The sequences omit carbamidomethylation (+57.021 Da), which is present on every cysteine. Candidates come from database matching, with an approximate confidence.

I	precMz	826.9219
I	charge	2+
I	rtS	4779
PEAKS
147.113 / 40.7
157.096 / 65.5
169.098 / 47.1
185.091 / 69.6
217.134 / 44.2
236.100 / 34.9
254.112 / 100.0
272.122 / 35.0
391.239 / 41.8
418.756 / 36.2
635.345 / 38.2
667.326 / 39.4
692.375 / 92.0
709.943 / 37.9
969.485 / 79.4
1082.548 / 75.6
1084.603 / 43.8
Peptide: ADPSSILYNGPFLMK
Confidence: strong
Mods: none
Molecular formula: C76H117N17O22S
Theoretical neutral mass: 1651.8280 Da
Error: +0.8 ppm
Intensity explained: 42%
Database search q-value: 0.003
Source protein: Oligopeptide-binding protein AliB (aliB, P0A4G0)
Taxon: Streptococcus pneumoniae
Order not shown by the fragments: A1-L7, Y8-N9, G10-F12, L13-M14
Peak labels: y1 (147.113); y3 (391.239); y6 (692.375); y8 (969.485); internal-PSS-18 (254.112); internal-PSS (272.122)

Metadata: The sample derives from Streptococcus pneumoniae TIGR4. The digesting enzyme was trypsin. Acquired on Q Exactive HF.